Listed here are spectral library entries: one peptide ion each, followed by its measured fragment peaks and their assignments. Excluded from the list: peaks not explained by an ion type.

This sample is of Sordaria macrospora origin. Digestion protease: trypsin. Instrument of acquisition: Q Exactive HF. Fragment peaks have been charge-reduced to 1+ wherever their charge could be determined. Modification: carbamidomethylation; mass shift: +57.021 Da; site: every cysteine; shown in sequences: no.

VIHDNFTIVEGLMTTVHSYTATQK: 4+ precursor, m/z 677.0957
187.071	7.8 = EG internal
201.124	14.8 = TV internal
213.160	20.8 = b2
229.118	16.3 = VE internal
257.161	8.2 = y2-18
258.145	11.9 = y2-17
286.141	16.4 = VEG internal
300.156	10.2 = EGL internal
359.190	13.7 = y3-17
376.219	10.9 = y3
399.221	7.6 = IVEG internal
414.206	12.1 = b7^2
548.303	10.3 = y5
579.291	11.4 = b5
675.331	9.5 = y12-18^2
711.356	12.5 = y6
726.358	32.5 = b6
798.401	44.4 = y7
809.395	100.0 = b7-18
827.405	52.8 = b7
922.481	43.4 = b8-18
935.460	80.0 = y8
940.489	56.1 = b8
1034.516	30.4 = y9
1135.572	16.3 = y10
1236.618	22.7 = y11
1367.664	40.6 = y12
1480.734	26.2 = y13
1537.773	87.1 = y14
1648.800	33.0 = y15-18
1666.818	44.6 = y15
1765.870	29.9 = y16
Confidence: 0.99

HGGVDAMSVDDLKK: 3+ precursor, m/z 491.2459
72.082	45.1 = imm V
84.082	36.3 = imm K-17
86.097	54.1 = imm L/I
104.053	79.1 = imm M
110.072	50.3 = imm H
129.103	100.0 = y1-18
130.087	21.3 = y1-17
147.113	51.5 = y1
195.088	9.5 = b2
275.208	17.8 = y2
330.129	8.3 = VDD internal
351.176	12.1 = b4
388.294	12.0 = y3
417.163	9.9 = SVDD internal
466.203	41.8 = b5
509.247	17.2 = a6
519.230	13.6 = b6-18
537.243	76.2 = b6
618.346	25.1 = y5
717.413	11.0 = y6
804.445	28.8 = y7
Confidence: 0.99

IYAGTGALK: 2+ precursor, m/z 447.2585
74.061	4.6 = imm T
84.081	7.8 = imm K-17
86.097	100.0 = imm L/I
129.103	11.7 = y1-18
130.087	4.0 = y1-17
136.076	62.8 = imm Y
147.113	8.5 = y1
249.160	45.6 = a2
260.198	8.3 = y2
277.155	11.8 = b2
287.136	3.3 = AGTG internal
331.236	2.7 = y3
388.258	4.6 = y4
489.303	2.3 = y5
546.325	12.6 = y6
599.352	2.2 = y7-18
617.363	46.1 = y7
780.427	18.3 = y8
Confidence: 0.99